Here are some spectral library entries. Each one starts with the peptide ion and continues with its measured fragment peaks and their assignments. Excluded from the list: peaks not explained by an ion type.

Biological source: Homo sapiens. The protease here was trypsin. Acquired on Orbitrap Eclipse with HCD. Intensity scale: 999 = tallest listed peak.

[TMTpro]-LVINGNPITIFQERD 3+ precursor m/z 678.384
120.0805	68	imm. F
172.0712	53	int NG
183.1486	327	int PI-CO
187.1436	83	int IT-CO
211.1435	83	int PI
215.1384	69	int IT
228.1336	57	int IN
273.1187	50	y2-NH3
276.1336	76	int FQ
286.1140	46	int NGN
290.1453	105	y2
294.1805	122	int PIT-H2O
305.2138	78	intact tag
312.1911	111	int PIT
390.3029	114	a1
402.1611	27	y3-NH3
405.1759	27	int FQE
418.2978	577	b1
419.1876	57	y3
489.3713	69	a2
517.3661	999	b2
530.2192	40	y4-NH3
547.2460	99	y4
602.4551	33	a3
630.4498	446	b3
694.3136	385	y5
744.4929	123	b4
801.5139	175	b5
807.3972	192	y6
887.5608	65	a6
898.5302	74	b6-NH3
908.4441	679	y7
915.5557	331	b6
1021.5272	118	y8
1022.5300	140	y8 isotope
1118.5796	273	y9
1119.5820	358	y9 isotope
P(correct): 0.99

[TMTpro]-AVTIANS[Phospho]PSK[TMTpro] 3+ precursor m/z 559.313
157.0968	40	int PS-CO
167.0811	85	int PS-H2O
185.0916	66	int PS
186.0868	21	int AN
260.6740	37	y2-H2O++
305.2140	121	intact tag
318.2057	274	y3++
348.2562	66	a1
352.7163	377	y4-H3PO4++
376.2512	360	b1
409.7377	141	y5-H3PO4++
447.3247	55	a2
451.3196	390	y1
475.3196	480	b2
520.3412	100	y2-H2O
538.3515	618	y2
548.3720	46	a3
576.3669	999	b3
635.4041	375	y3
661.4562	95	a4
671.4407	156	b4-H2O
689.4506	353	b4
704.4254	73	y4-H3PO4
760.4875	219	b5
818.4678	97	y5-H3PO4
874.5297	110	b6
889.5037	24	y6-H3PO4
943.5510	68	b7-H3PO4
P(correct): 0.99

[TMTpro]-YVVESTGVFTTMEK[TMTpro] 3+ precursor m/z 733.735
120.0805	467	imm. F
136.0754	166	imm. Y
157.0968	92	int GV
221.1280	102	int FT-CO
229.1178	61	int VE
231.1124	133	int FT-H2O
249.1229	124	int FT
305.2141	157	intact tag
440.2827	82	a1
451.3197	893	y1
468.2775	412	b1
562.3516	149	y2-H2O
567.3460	925	b2
580.3622	999	y2
666.4142	948	b3
711.4024	500	y3
795.4559	643	b4
812.4495	342	y4
864.4771	151	b5-H2O
882.4874	190	b5
913.4964	219	y5
965.5242	97	b6-H2O
983.5346	102	b6
1022.5456	225	b7-H2O
1040.5558	630	b7
1060.5646	126	y6
1111.6285	73	a8
1112.6318	77	a8 isotope
1139.6239	263	b8
1140.6260	280	b8 isotope
P(correct): 0.99